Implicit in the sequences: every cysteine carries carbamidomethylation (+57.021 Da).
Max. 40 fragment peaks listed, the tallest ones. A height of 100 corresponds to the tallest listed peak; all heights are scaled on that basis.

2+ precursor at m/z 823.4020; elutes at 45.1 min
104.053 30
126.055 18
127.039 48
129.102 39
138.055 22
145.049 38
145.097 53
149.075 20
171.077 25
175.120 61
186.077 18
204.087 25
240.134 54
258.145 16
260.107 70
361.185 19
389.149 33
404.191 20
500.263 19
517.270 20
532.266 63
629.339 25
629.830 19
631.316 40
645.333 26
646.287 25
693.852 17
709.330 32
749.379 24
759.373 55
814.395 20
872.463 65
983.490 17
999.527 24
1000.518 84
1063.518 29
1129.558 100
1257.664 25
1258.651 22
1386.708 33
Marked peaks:
175.120 y1
404.191 y3
517.270 y4
631.316 y5
759.373 y6
872.463 y7
1000.518 y8
1129.558 y9
1257.664 y10
629.339 y10++
1386.708 y11
693.852 y11++
260.107 b2
389.149 b3
646.287 b5
983.490 y8-NH3
749.379 y12-NH3++
814.395 precursor-H2O++
240.134 internal EK-H2O
258.145 internal EK
104.053 imm(M)
Best match: MQEKEQLQNLNDR
Posterior probability: 0.99
Chemical formula: C66H112N22O25S
Monoisotopic mass: 1644.7890 Da
Precursor error: +0.3 ppm
Matched intensity: 60%
Bond coverage: 10 of 12
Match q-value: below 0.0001

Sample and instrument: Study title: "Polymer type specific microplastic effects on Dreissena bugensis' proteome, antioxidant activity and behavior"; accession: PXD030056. organism=Dreissena rostriformis bugensis. Conditions of this sample: material: digestive gland. The proteins underwent trypsin digestion. Mass spectrometer used: Q Exactive HF-X.